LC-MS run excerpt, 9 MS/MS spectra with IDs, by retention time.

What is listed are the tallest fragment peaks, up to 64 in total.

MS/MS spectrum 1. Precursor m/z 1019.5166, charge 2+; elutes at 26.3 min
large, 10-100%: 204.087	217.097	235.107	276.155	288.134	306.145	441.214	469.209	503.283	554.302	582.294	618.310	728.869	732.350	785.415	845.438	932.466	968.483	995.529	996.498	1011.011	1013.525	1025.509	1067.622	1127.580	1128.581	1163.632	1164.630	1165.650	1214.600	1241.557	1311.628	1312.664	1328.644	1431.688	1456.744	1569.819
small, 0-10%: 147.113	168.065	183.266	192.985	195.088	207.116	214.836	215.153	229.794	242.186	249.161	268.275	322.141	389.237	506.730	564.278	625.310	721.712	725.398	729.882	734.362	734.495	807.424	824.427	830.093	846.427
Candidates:
1. FSAYIKNSNPALNDNLEK 99%
Ion assignments: 1013.53 is y9, 1456.74 is y13, 1328.64 is y12, 288.13 is b3-H2O, 441.21 is a4, 469.21 is b4, 1214.60 is y11, 306.15 is b3, 732.35 is y6, 503.28 is y4, 1025.51 is b9, 1011.01 is precursor-NH3++, 728.87 is y13++, 785.42 is y14++, 582.29 is b5, 217.10 is b2-H2O, 1311.63 is y12-NH3, 845.44 is y7, 1128.58 is y10 isotope, 1127.58 is y10, 995.53 is y9-H2O, 276.16 is y2, 1569.82 is y14, 618.31 is y5, 996.50 is y9-NH3, 235.11 is b2, 824.43 is b7, 389.24 is y3, 322.14 is int SAY, 564.28 is y10++, 242.19 is int IK, 147.11 is y1, 207.12 is a2

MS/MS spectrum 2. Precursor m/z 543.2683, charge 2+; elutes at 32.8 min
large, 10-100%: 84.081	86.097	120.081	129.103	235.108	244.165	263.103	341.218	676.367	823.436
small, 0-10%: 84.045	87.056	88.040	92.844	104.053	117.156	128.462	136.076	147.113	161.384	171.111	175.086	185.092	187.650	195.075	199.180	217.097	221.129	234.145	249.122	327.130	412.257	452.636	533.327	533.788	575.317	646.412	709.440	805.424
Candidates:
1. DFFTYAPPK 99%
Ion assignments: 235.11 is a2, 341.22 is y3, 120.08 is immonium F, 676.37 is y6, 263.10 is b2, 823.44 is y7, 129.10 is y1-H2O, 244.17 is y2, 84.08 is immonium K-NH3, 412.26 is y4, 575.32 is y5, 147.11 is y1, 249.12 is int FT, 136.08 is immonium Y, 88.04 is a1, 221.13 is int FT-CO, 805.42 is y7-H2O

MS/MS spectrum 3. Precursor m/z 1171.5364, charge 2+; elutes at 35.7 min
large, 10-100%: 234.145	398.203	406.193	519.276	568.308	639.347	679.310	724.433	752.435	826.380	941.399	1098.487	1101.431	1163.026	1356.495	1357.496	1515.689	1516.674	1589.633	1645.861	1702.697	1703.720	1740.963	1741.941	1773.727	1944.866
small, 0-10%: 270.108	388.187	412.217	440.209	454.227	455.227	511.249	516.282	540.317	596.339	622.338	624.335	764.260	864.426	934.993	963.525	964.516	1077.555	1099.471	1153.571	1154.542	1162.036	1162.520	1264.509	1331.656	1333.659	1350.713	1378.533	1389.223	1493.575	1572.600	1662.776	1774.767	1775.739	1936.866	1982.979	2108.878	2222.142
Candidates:
1. KGPDGLALPNNYC[Carbamidomethyl]DFC[Carbamidomethyl]LGDSK isolated at M+1 90%
Ion assignments: 1589.63 is y13, 752.44 is b8, 234.15 is y2, 398.20 is b4, 1163.03 is precursor-NH3++ isotope, 639.35 is b7, 826.38 is y7, 568.31 is b6, 679.31 is y6, 406.19 is y4, 519.28 is y5, 1098.49 is y20-NH3++, 1773.73 is y15, 1101.43 is y9, 1515.69 is b14, 941.40 is y8, 1702.70 is y14, 724.43 is a8, 1572.60 is y13-NH3, 1162.04 is precursor-H2O++, 1162.52 is precursor-NH3++, 540.32 is a6, 1264.51 is y10, 455.23 is b5, 1662.78 is b15, 1378.53 is y11, 963.53 is b10, 1077.56 is b11, 270.11 is int GPD, 454.23 is int PDGLA, 388.19 is y4-H2O

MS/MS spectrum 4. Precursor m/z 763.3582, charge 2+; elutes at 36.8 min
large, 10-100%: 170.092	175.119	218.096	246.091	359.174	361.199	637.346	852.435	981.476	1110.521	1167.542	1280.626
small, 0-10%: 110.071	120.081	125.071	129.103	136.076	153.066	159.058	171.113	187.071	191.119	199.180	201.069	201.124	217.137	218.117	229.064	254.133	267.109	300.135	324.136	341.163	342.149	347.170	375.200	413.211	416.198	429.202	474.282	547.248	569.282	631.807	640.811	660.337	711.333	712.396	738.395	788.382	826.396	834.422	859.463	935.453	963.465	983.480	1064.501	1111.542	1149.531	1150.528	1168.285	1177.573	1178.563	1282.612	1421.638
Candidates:
1. NMLGEENTYLWR 99%
Ion assignments: 1167.54 is y9, 246.09 is b2, 218.10 is a2, 1280.63 is y10, 359.17 is b3, 981.48 is y7, 852.44 is y6, 175.12 is y1, 1110.52 is y8, 361.20 is y2, 637.35 is y4, 474.28 is y3, 738.40 is y5, 1150.53 is y9-H2O isotope, 342.15 is b3-NH3, 1149.53 is y9-H2O, 229.06 is b2-NH3, 171.11 is int LG, 136.08 is immonium Y, 963.47 is y7-H2O, 341.16 is b3-H2O, 416.20 is b4, 187.07 is int GE, 640.81 is y10++, 834.42 is y6-H2O, 547.25 is y8-NH3++, 631.81 is y10-H2O++

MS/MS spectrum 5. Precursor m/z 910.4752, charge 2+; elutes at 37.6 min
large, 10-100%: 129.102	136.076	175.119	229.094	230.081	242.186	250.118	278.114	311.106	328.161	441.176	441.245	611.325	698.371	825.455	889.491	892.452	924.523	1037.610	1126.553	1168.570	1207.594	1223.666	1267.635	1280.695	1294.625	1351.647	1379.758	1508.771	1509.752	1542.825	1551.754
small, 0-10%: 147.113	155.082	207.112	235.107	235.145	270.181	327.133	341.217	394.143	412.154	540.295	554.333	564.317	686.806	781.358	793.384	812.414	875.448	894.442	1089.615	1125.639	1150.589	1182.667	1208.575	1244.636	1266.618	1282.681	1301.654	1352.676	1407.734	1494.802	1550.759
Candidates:
1. NYYVGGEIVTIAHLDR 90%
Ion assignments: 1280.70 is y12, 441.18 is b3, 1379.76 is y13, 136.08 is immonium Y, 250.12 is a2, 278.11 is b2, 825.46 is y7, 175.12 is y1, 924.52 is y8, 1037.61 is y9, 611.33 is y5, 1223.67 is y11, 1542.83 is y14, 327.13 is int YY, 540.30 is y4

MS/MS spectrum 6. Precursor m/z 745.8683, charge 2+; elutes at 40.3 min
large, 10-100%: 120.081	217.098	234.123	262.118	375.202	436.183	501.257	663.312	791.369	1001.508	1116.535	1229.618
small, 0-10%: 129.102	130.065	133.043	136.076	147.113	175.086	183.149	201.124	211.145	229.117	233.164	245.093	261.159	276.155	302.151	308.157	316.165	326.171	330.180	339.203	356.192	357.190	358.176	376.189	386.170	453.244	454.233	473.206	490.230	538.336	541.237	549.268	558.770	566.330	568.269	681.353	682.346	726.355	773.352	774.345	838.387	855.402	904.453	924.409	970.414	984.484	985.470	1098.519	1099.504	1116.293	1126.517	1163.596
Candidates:
1. NFIDPLQNLC[Carbamidomethyl]EK 99%
Ion assignments: 234.12 is a2, 1001.51 is y8, 262.12 is b2, 1116.54 is y9, 375.20 is b3, 120.08 is immonium F, 1229.62 is y10, 501.26 is y8++, 663.31 is y5, 791.37 is y6, 436.18 is y3, 549.27 is y4, 774.35 is y6-NH3, 904.45 is y7, 566.33 is int PLQNL, 357.19 is b3-H2O, 183.15 is int PL-CO, 339.20 is int PLQ, 233.16 is int FI-CO, 358.18 is b3-NH3, 490.23 is b4, 129.10 is y1-H2O, 147.11 is y1, 984.48 is y8-NH3, 558.77 is y9++, 453.24 is int PLQN, 376.19 is int FID, 1099.50 is y9-NH3, 229.12 is int ID, 211.15 is int PL, 245.09 is b2-NH3, 276.16 is y2, 473.21 is b4-NH3, 326.17 is int IDP, 133.04 is immonium C(cam), 201.12 is int ID-CO, 1098.52 is y9-H2O, 356.19 is int LQN, 261.16 is int FI, 726.36 is int PLQNLC[Carbamidomethyl]

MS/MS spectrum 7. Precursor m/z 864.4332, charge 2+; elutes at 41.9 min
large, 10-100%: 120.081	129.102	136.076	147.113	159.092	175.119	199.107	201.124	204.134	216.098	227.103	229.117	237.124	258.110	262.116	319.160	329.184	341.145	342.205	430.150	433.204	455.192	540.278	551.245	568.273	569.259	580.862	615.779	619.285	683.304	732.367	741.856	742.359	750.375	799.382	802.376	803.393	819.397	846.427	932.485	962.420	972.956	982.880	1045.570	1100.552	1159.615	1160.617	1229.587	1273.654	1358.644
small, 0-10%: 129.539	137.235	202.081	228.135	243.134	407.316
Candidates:
1. IDPENNLISIWNN[Deamidated]GK 99%
Ion assignments: 750.38 is y13++, 819.40 is y7, 932.49 is y8, 619.29 is y5, 1273.65 is y11, 568.27 is int PENNL, 227.10 is int PE, 1045.57 is y9, 201.12 is a2, 204.13 is y2, 341.15 is int PEN, 732.37 is y6, 742.36 is y13-NH3++ isotope, 319.16 is y3, 455.19 is int PENN, 799.38 is y14-NH3++, 802.38 is y7-NH3, 741.86 is y13-NH3++, 199.11 is int PE-CO, 551.25 is b5-H2O, 1160.62 is y10 isotope, 433.20 is y4, 129.10 is y1-H2O, 683.30 is b6, 147.11 is y1, 1159.62 is y10, 569.26 is b5, 159.09 is immonium W, 229.12 is b2, 228.14 is int NL

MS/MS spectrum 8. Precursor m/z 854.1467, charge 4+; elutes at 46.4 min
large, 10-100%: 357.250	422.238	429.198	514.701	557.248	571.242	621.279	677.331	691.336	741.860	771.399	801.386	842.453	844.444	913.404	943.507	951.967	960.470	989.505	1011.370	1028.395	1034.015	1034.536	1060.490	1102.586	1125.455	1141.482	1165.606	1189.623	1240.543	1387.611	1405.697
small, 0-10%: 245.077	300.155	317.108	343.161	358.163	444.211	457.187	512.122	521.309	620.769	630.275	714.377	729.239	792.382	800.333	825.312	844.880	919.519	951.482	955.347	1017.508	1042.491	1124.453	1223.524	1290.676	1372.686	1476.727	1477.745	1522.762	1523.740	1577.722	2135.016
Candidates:
1. [Carbamyl]-M[Oxidation]YHDDDLADLVFPSSATADTSIFAGQNDPLK 90%
Ion assignments: 989.51 is y9, 771.40 is y7, 960.47 is y19++, 357.25 is y3, 1102.59 is y10, 1189.62 is y11, 1405.70 is y13, 951.97 is y19-NH3++, 1034.02 is y20++, 343.16 is int PSSA, 300.16 is int DLA, 1476.73 is y14, 714.38 is y6, 1290.68 is y12, 444.21 is int PSSAT

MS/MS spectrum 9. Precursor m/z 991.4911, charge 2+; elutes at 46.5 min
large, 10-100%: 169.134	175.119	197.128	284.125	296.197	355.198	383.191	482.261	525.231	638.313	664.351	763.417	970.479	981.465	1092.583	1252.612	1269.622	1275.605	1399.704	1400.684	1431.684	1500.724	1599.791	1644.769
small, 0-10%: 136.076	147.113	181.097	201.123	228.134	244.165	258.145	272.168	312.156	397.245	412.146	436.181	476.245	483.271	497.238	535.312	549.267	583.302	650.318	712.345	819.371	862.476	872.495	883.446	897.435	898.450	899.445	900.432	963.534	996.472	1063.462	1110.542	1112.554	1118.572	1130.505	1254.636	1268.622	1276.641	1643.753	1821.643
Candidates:
1. ADPVVTFC[Carbamidomethyl]ETVVETSSLK 99%
Ion assignments: 1500.72 is y13, 383.19 is b4, 1252.61 is y11, 1599.79 is y14, 197.13 is int PV, 284.13 is b3, 296.20 is int PVV, 763.42 is y7, 169.13 is int PV-CO, 482.26 is b5, 355.20 is a4, 664.35 is y6, 1092.58 is y10, 963.53 is y9, 535.31 is y5, 312.16 is int DPV, 583.30 is b6, 898.45 is y16++, 397.25 is int PVVT, 862.48 is y8, 201.12 is int VT, 147.11 is y1

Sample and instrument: This sample is of Homo sapiens origin. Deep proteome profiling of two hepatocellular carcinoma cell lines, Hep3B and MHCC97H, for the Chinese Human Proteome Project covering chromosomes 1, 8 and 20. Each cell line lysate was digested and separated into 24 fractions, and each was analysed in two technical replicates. Experimental condition: run type: fraction series; strain: Hep3B; material: cells; health: hepatocellular carcinoma; method: Q Exactive, data-dependent LC-MS/MS; fraction: fraction 7. Which fragmentation method? HCD.